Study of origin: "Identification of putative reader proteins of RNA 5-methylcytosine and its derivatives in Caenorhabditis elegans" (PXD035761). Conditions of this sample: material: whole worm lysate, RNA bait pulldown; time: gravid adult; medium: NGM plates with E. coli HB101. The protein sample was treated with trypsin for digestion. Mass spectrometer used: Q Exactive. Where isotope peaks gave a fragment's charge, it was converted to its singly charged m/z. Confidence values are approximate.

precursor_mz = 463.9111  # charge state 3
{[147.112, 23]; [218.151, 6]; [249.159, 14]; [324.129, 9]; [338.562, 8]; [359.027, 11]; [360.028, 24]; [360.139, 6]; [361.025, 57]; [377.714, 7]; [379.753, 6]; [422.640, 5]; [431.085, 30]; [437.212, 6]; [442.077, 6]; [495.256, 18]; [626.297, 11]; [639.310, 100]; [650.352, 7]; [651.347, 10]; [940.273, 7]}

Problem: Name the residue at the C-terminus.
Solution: Lysine [K].

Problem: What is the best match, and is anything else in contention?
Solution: ADHILTIMGGYAK
Estimated probability: 99%

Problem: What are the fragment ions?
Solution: 147.112 -> y1 | 218.151 -> y2 | 324.129 -> b3 | 437.212 -> b4 | 495.256 -> y5 | 626.297 -> y6 | 651.347 -> b6